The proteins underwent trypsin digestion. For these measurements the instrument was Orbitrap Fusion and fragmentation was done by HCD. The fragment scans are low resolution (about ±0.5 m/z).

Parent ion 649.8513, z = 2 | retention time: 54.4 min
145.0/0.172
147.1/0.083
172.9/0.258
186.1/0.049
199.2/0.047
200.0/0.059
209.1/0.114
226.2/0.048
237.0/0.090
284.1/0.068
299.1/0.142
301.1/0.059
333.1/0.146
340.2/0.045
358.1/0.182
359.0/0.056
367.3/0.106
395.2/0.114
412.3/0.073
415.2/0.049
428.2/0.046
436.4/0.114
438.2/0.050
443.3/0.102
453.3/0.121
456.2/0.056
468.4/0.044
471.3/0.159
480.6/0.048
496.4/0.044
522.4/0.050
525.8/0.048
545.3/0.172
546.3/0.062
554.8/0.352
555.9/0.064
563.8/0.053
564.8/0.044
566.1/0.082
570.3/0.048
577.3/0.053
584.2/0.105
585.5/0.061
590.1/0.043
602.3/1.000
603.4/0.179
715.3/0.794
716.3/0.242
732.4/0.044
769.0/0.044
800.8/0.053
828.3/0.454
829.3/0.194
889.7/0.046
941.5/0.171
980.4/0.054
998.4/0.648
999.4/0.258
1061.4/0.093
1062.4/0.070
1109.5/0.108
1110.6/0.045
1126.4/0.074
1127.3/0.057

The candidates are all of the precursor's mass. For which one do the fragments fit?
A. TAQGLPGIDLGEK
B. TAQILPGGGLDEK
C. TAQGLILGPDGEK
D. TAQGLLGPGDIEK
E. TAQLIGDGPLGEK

C: TAQGLILGPDGEK.

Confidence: high
Assigned peaks:
602.3,y6
715.3,y7
998.4,y10
828.3,y8
554.8,y11-H2O 2+
999.4,y10 isotope
172.9,b2
716.3,y7 isotope
829.3,y8 isotope
358.1,b4
603.4,y6 isotope
145.0,a2
545.3,y5
941.5,y9
471.3,b5
333.1,y3
453.3,b5-H2O
1109.5,y11-NH3
584.2,b6
443.3,a5
147.1,y1
566.1,b6-H2O
1126.4,y11
284.1,b3-NH3
546.3,y5 isotope
301.1,b3
1127.3,y11 isotope
359.0,b4 isotope
980.4,y10-H2O
563.8,y11 2+
340.2,b4-H2O
1110.6,y11-NH3 isotope